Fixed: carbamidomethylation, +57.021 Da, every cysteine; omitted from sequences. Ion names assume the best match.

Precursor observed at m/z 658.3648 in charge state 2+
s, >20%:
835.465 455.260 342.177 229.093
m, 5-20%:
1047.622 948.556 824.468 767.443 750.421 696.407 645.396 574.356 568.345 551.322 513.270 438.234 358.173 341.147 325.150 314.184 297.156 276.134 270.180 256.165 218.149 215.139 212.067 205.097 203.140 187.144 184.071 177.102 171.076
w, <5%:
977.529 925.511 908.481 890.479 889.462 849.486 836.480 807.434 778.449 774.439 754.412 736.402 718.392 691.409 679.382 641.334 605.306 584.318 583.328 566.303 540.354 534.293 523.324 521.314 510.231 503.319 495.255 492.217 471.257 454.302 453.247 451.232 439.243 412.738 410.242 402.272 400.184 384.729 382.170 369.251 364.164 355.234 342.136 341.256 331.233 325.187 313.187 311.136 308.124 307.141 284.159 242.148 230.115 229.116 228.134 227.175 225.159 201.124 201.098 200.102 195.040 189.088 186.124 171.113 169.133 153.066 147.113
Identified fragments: y2 +LA 203.14, b2 +NN 229.09, b3 +I 342.18, b4 +L 455.26, b5 +L 568.35, b6 +Q 696.41, b7 +A 767.44, b8 +G 824.47, b9 +T 925.51, b2-NH3 212.07, b3-NH3 325.15, b4-NH3 438.23, b5-NH3 551.32, b6-NH3 679.38, b7-NH3 750.42, b8-NH3 807.43, b9-NH3 908.48, a2 201.10, a3 314.18, a5 540.35, TS-H2O internal 171.08, TL-CO internal 187.14, TS internal 189.09, QA internal 200.10, TL internal 215.14, IL internal 227.18, NI internal 228.13, AGT internal 230.12, LQ internal 242.15, LQA internal 313.19, LLQ internal 355.23, QAGT internal 358.17, NILL internal 454.30
Likeliest peptide: NNILLQAGTSTLA (prob. 99%)
PTMs: none
Calculated mass: 1314.7143 Da
Mass error: +0.5 ppm
Intensity explained: 57%
Measured neutral mass: 1314.715 Da
Termini: one end was not made by the enzyme

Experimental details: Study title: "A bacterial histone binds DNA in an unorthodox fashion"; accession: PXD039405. Sample conditions: organism: Bdellovibrio bacteriovorus; material: cells; extract: whole cell extract; method: Q Exactive, HCD, 120 min gradient. Protease for the digest: trypsin. Fragmentation method: HCD.